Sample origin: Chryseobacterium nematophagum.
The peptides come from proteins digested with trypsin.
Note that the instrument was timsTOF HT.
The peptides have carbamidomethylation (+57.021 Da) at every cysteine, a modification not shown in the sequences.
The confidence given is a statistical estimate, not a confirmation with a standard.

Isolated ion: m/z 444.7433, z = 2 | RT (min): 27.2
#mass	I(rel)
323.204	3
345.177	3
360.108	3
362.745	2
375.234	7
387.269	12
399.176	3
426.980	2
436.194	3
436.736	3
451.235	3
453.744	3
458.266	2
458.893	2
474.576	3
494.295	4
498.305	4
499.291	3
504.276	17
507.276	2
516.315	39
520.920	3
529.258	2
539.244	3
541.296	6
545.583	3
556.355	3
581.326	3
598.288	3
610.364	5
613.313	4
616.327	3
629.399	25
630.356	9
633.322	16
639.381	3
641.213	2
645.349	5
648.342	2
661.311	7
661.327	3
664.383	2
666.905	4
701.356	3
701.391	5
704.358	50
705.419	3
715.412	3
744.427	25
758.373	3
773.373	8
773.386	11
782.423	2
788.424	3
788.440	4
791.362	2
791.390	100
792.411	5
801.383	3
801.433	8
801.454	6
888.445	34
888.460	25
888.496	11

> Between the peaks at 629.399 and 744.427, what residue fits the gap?
The step is 115.028; aspartate (D) has residue mass 115.027 and matches it.

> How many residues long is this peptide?
Length: 8 residues.

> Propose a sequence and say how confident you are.
SGDIEVIR
Confidence in the match: almost certain, 99%

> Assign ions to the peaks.
387.269 [y3] | 516.315 [y4] | 629.399 [y5] | 744.427 [y6] | 801.454 [y7] | 498.305 [y4-H2O] | 499.291 [y4-NH3]

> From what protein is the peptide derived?
Uncharacterized protein (D1632_04405, A0A3M7LD27), residues 37 to 44.

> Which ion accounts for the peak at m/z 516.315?
The peak at m/z 516.315 is y4: the last 4 residues (EVIR), charge 1+.